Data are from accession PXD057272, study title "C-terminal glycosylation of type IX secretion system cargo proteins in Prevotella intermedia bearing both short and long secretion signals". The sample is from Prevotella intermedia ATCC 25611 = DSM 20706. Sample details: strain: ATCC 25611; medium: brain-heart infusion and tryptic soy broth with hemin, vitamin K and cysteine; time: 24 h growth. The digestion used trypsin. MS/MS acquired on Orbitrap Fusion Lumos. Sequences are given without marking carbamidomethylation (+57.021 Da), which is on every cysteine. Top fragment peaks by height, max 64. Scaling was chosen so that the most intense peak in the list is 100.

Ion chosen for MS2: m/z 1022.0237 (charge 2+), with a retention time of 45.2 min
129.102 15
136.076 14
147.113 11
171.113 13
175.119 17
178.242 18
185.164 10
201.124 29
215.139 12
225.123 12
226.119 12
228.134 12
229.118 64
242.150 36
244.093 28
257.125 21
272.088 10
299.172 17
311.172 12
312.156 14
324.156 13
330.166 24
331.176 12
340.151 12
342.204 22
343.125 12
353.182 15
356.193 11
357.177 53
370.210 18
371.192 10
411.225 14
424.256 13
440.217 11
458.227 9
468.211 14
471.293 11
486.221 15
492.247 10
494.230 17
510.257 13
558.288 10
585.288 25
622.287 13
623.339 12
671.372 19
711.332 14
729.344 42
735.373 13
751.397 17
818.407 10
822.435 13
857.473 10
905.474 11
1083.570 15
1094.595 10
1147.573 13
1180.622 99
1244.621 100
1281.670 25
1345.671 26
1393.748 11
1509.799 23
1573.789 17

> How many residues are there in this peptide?
18 residues long.

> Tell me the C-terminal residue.
Lysine, symbol K.

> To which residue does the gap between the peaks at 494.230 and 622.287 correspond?
A residue mass of 128.059, that of glutamine (Q), matches the observed gap of 128.057.

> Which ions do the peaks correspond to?
m/z 147.113: y1
m/z 494.230: y4
m/z 622.287: y5
m/z 735.373: y6
m/z 1147.573: y10
m/z 1244.621: y11
m/z 1345.671: y12
m/z 1573.789: y14
m/z 229.118: b2
m/z 342.204: b3
m/z 585.288: b5
m/z 129.102: y1-18
m/z 558.288: y5-64
m/z 671.372: y6-64
m/z 857.473: y8-64
m/z 1083.570: y10-64
m/z 1180.622: y11-64
m/z 1281.670: y12-64
m/z 201.124: a2
m/z 312.156: internal DIT-18
m/z 324.156: internal PPE
m/z 330.166: internal DIT
m/z 353.182: internal ELQ-18
m/z 357.177: internal LQD
m/z 371.192: internal ELQ
m/z 458.227: internal QDIT
m/z 486.221: internal ELQD
m/z 510.257: internal PPESV
m/z 623.339: internal PPESVL

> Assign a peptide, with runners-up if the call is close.
1) VELQDITPPESVLQAM[Oxidation]EK (99%)

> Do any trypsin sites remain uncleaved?
No site was missed.

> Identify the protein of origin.
Protein QmcA (CTM62_08625, A0A2D3L865), residues 173 to 190; the same sequence is also encoded elsewhere (other genes: 5).